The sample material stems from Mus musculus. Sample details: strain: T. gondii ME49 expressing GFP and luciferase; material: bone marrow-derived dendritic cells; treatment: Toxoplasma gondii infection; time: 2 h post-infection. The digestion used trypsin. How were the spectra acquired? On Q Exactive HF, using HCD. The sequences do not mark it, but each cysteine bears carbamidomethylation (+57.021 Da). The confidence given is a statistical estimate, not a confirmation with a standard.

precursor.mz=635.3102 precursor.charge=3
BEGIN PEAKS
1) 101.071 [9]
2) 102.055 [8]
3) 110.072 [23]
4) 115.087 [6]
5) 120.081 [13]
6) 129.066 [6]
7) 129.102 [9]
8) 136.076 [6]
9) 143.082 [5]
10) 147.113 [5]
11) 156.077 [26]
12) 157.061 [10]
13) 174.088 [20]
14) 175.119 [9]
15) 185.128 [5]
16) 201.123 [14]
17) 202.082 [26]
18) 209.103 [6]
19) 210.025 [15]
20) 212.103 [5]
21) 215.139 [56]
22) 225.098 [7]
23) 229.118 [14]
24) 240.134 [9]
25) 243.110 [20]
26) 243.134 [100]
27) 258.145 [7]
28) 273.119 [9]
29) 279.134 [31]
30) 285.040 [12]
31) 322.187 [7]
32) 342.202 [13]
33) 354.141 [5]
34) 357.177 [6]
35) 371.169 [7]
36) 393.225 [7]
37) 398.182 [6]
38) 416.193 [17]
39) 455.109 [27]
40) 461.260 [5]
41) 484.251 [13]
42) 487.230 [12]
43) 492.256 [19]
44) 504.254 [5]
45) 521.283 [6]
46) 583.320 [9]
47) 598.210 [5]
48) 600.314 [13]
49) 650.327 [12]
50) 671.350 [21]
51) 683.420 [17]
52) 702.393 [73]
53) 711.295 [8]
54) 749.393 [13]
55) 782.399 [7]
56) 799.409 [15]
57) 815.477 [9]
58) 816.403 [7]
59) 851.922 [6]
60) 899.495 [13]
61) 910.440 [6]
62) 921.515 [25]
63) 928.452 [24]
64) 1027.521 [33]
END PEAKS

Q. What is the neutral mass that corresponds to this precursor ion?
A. 1902.909 Da. Working: subtract the proton mass 1.00728 from the m/z, then multiply by 3.

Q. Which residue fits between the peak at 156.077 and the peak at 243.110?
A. Gap 87.033: serine (S), residue mass 87.032.

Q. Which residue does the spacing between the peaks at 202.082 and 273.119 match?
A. gap=71.037; residue=alanine (A); residue mass=71.037

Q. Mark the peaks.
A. 202.082 -> b2; 156.077 -> y1; 921.515 -> y8; 110.072 -> imm H; 243.110 -> y2; 174.088 -> a2; 484.251 -> y4; 583.320 -> y5; 101.071 -> imm Q; 273.119 -> b3; 102.055 -> imm E; 816.403 -> y14^2; 225.098 -> y2-H2O; 371.169 -> y3; 851.922 -> y15^2; 354.141 -> y3-NH3; 461.260 -> y8^2

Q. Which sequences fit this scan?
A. {"NSASEEDHLPLQVLQSH": 0.99}

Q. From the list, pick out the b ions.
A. b2 and b3.